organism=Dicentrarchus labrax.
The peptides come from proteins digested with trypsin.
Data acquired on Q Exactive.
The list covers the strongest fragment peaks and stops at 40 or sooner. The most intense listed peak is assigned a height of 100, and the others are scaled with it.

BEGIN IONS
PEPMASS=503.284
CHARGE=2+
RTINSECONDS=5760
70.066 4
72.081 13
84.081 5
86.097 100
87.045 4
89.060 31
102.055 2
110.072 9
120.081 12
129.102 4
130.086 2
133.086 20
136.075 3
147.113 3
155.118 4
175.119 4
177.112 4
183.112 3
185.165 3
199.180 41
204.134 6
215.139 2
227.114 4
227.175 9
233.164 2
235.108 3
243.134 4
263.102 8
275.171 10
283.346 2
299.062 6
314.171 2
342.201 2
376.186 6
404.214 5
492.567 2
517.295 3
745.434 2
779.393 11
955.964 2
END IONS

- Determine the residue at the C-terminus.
  Lysine (K).

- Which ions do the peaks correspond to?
  147.113 = y(1) | 204.134 = y(2) | 275.171 = y(3) | 404.214 = y(4) | 517.295 = y(5) | 779.393 = y(7) | 227.175 = b(2) | 342.201 = b(3) | 129.102 = y(1)-H2O | 130.086 = y(1)-NH3 | 199.180 = a(2) | 215.139 = LE-CO internal | 235.108 = DF-CO internal | 243.134 = LE internal | 263.102 = DF internal | 314.171 = LEA internal | 376.186 = IDF internal | 84.081 = imm K-NH3 | 86.097 = imm L/I | 102.055 = imm E | 120.081 = imm F

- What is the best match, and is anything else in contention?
  1. LIDFLEAGK, confident

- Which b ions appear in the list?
  b2 and b3.

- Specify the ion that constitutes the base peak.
  The peak at m/z 86.097 is imm L/I: the immonium ion of leucine or isoleucine.

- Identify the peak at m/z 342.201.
  Assignment for m/z 342.201: b(3), i.e. the first 3 residues (LID), charge 1+.